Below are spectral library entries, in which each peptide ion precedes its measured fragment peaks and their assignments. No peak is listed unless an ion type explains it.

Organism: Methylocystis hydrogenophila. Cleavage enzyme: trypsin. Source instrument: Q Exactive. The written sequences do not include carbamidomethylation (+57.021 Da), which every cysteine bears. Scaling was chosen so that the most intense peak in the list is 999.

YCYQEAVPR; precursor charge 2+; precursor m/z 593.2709
101.0714, 29 imm. Q
133.0436, 51 imm. C(cam)
136.0758, 999 imm. Y
175.1188, 80 y1
255.1453, 87 y2-NH3
272.1717, 357 y2
292.1292, 49 int(YQ)
296.1062, 233 a2
324.1015, 433 b2
371.2403, 100 y3
442.2776, 212 y4
452.1598, 35 int(CYQ)
503.2283, 31 y8-NH3++
571.3198, 294 y5
682.3522, 67 y6-NH3
699.3788, 366 y6
845.4178, 30 y7-NH3
862.4418, 919 y7
1022.4723, 148 y8
Match probability: 99%

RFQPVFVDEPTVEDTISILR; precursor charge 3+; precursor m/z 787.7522
175.1188, 119 y1
181.0970, 170 int(PT-H2O)
197.1286, 150 int(PV)
199.1075, 138 int(PT)
245.0766, 130 int(DE)
432.2349, 325 b3
488.3187, 298 y4
601.4045, 157 y5
622.3477, 333 y11++
628.3557, 473 b5
702.4500, 328 y6
775.4241, 501 b6
817.4775, 489 y7
874.4930, 321 b7
928.5094, 107 y8-H2O
946.5193, 918 y8
989.5192, 642 b8
1045.5872, 394 y9
1090.5665, 169 a9
1118.5619, 999 b9
1146.6355, 301 y10
1225.6785, 133 y11-H2O
1243.6893, 528 y11
1298.6531, 131 b11-H2O
Match probability: 99%

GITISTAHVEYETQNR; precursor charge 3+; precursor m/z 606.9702
143.1179, 999 a2
171.1127, 267 b2
175.1189, 135 y1
187.1441, 541 int(IT-CO)
215.1392, 131 int(IT)
230.1134, 386 int(TQ)
254.1497, 197 b3-H2O
272.1600, 121 b3
397.1826, 157 int(STAH)
518.2687, 156 y4
588.2762, 314 y9++
623.7937, 97 y10++
674.3149, 120 y11++
717.8336, 710 y12++
774.3766, 204 y13++
810.3725, 243 y6
824.8994, 440 y14++
939.4156, 568 y7
1038.4851, 465 y8
1175.5419, 191 y9
Match probability: 99%

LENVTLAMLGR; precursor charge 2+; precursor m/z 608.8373
86.0970, 930 imm. L/I
87.0558, 70 imm. N
102.0555, 53 imm. E
104.0533, 134 imm. M
175.1190, 145 y1
186.1239, 221 int(NV-CO)
214.1184, 80 int(NV)
215.1390, 417 a2
232.1409, 70 y2
243.1339, 441 b2
244.0925, 64 int(EN)
286.1758, 73 int(TLA)
345.2239, 74 y3
357.1769, 413 b3
428.2520, 109 int(NVTL)
476.2628, 140 y4
547.3030, 359 y5
660.3867, 316 y6
761.4337, 999 y7
860.5044, 173 y8
974.5441, 489 y9
1103.5870, 79 y10
Match probability: 99%

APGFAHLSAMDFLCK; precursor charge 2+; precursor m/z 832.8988
120.0812, 410 imm. F
129.1023, 260 y1-H2O
130.0857, 133 y1-NH3
133.0430, 195 imm. C(cam)
147.1129, 280 y1
226.1179, 153 b3
289.1320, 139 y2-H2O
302.1488, 125 int(PGF)
307.1435, 999 y2
345.1919, 224 a4
373.1858, 195 b4
420.2266, 199 y3
444.2213, 131 b5
549.7584, 210 b11++
567.2944, 351 y4
581.2829, 213 b6
611.2927, 190 y10++
694.3666, 265 b7
720.3428, 117 y12++
748.8479, 152 y13++
797.3802, 403 y14++
823.8986, 189 prec-H2O++
824.3884, 271 prec-NH3++
852.4307, 109 b9
884.4049, 155 y7
971.4345, 581 y8
1084.5203, 336 y9
1098.5039, 337 b11
1221.5767, 355 y10
1245.5812, 325 b12
1292.6145, 257 y11
1358.6521, 284 b13
1496.7010, 145 y13
Match probability: 99%

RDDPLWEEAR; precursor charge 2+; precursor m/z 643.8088
158.0932, 51 y1-NH3
159.0915, 139 imm. W
175.1190, 252 y1
246.1561, 323 y2
272.1357, 85 b2
370.1353, 90 b3-NH3
375.1992, 67 y3
387.1620, 999 b3
447.7139, 134 b7-H2O++
635.2918, 289 prec-NH3++
900.4572, 813 y7
912.4176, 77 b7
1013.4734, 56 a8
1041.4602, 169 b8
Match probability: 99%